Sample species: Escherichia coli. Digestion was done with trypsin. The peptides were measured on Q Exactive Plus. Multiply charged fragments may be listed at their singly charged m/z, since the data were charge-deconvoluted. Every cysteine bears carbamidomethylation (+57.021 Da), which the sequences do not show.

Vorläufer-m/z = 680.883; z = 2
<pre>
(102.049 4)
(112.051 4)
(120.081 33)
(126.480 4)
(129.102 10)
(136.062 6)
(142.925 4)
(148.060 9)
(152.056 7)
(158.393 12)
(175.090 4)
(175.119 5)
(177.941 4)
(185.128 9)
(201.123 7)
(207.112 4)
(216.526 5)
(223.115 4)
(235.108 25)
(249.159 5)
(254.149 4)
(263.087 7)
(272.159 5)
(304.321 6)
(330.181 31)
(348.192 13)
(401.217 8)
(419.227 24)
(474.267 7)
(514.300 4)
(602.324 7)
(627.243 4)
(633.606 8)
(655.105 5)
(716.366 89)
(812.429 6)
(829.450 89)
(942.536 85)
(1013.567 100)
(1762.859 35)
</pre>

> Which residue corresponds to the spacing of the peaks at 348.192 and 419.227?
Between the peaks lies a gap of 71.035, matching alanine (A), for which the residue mass is 71.037.

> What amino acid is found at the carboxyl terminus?
It is arginine (R).

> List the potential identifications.
FSIALLNQAVER
Posterior probability: 0.99
Next best: n/a

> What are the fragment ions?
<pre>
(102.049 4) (unknown)
(112.051 4) (unknown)
(120.081 33) (immonium F)
(126.480 4) (unknown)
(129.102 10) (unknown)
(136.062 6) (unknown)
(142.925 4) (unknown)
(148.060 9) (unknown)
(152.056 7) (unknown)
(158.393 12) (unknown)
(175.090 4) (unknown)
(175.119 5) (y1)
(177.941 4) (unknown)
(185.128 9) (internal IA)
(201.123 7) (internal SI)
(207.112 4) (a2)
(216.526 5) (unknown)
(223.115 4) (unknown)
(235.108 25) (b2)
(249.159 5) (unknown)
(254.149 4) (internal SIA-H2O)
(263.087 7) (unknown)
(272.159 5) (internal SIA)
(304.321 6) (unknown)
(330.181 31) (b3-H2O)
(348.192 13) (b3)
(401.217 8) (b4-H2O)
(419.227 24) (b4)
(474.267 7) (y4)
(514.300 4) (b5-H2O)
(602.324 7) (y5)
(627.243 4) (unknown)
(633.606 8) (unknown)
(655.105 5) (unknown)
(716.366 89) (y6)
(812.429 6) (y7-NH3)
(829.450 89) (y7)
(942.536 85) (y8)
(1013.567 100) (y9)
(1762.859 35) (unknown)
</pre>

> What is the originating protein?
Protein YdcF (ydcF, P34209), residues 132 to 143.

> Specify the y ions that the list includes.
y1, y4, y5, y6, y7, y8 and y9.

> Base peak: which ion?
At m/z 1013.567 the ion is y9, which denotes the last 9 residues (ALLNQAVER), charge 1+.